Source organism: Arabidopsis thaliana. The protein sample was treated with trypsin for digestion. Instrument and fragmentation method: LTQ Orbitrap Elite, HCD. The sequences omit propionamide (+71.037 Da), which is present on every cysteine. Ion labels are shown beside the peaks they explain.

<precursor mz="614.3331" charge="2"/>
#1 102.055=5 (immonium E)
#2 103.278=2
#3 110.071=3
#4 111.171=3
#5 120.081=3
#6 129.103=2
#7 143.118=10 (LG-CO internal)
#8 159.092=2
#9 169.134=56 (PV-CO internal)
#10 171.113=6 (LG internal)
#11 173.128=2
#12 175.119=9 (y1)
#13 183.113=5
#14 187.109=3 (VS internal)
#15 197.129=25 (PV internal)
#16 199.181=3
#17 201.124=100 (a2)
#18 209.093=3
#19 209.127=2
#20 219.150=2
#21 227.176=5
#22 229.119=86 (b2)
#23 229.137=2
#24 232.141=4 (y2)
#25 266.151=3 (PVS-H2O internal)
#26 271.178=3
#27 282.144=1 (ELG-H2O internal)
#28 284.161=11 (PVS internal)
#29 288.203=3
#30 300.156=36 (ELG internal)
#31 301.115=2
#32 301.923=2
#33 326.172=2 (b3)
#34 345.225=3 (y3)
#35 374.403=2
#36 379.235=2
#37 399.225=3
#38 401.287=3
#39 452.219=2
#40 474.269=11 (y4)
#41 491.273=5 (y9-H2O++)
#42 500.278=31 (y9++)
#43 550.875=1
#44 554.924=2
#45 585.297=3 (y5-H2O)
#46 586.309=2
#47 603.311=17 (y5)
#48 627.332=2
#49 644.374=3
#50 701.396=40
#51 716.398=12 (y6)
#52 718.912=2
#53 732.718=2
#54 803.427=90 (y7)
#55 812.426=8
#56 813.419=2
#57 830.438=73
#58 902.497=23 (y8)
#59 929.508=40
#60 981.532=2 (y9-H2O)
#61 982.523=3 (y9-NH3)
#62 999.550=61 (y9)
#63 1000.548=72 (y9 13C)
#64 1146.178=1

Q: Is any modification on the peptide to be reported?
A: No, none to report.

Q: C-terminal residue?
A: Arginine, written R.

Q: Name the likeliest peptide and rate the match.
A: VEPVSLEELGR - 99%